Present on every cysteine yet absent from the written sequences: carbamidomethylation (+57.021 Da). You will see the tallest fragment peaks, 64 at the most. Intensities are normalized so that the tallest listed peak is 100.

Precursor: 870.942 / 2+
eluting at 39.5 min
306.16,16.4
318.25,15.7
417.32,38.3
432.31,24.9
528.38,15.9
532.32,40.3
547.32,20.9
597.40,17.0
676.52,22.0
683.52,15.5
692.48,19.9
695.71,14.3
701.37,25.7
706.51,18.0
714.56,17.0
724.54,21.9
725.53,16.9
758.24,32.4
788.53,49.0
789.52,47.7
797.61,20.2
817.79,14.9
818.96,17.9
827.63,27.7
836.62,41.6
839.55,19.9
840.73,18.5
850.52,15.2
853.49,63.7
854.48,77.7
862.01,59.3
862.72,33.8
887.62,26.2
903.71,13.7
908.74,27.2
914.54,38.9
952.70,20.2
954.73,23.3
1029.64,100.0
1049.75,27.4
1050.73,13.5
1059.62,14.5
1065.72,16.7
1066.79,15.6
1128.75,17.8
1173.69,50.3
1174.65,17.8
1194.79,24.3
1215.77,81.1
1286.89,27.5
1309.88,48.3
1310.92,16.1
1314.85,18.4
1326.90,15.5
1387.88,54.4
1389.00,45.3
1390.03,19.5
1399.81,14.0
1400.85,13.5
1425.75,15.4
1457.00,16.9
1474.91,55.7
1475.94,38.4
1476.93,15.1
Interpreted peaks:
  432.31 y_4+
  547.32 y_5+
  676.52 y_6+
  692.48 b_6+
  789.52 y_7+
  839.55 b_7+
  862.01 p-H2O++
  952.70 b_8+
  1049.75 y_9+
  1050.73 y_9+ 13C
  1065.72 b_9+
  1194.79 b_10+
  1309.88 b_11+
  1310.92 b_11+ 13C
  1387.88 y_12+
  1389.00 y_12+ 13C
  1474.91 y_13+
  1475.94 y_13+ 13C
Call: HESPQIFIIQ[+0.9840]N[+0.9840]GEVK
How sure: almost certain
Other possibilities: none
Molecular formula: C78H121N19O26
Monoisotopic mass: 1739.8730 Da
Bond coverage: 8 of 14
Protein: Monothiol bacilliredoxin BrxC (brxC, P39914)
Protein positions: 76-90
Taxon: Bacillus subtilis
Stretches of unproven order: H1-E2, P4-I6, G12-K15

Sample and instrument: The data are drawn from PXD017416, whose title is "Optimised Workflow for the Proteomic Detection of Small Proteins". Taxon: Bacillus subtilis subsp. subtilis str. 168. Experimental condition: strain: 168 trp+; material: cells (intracellular proteins); extract: Lys-C digest; method: LTQ Orbitrap Elite, CID. MS/MS fragmentation: CID. Fragments were measured at unit resolution, so match them within 0.5 m/z.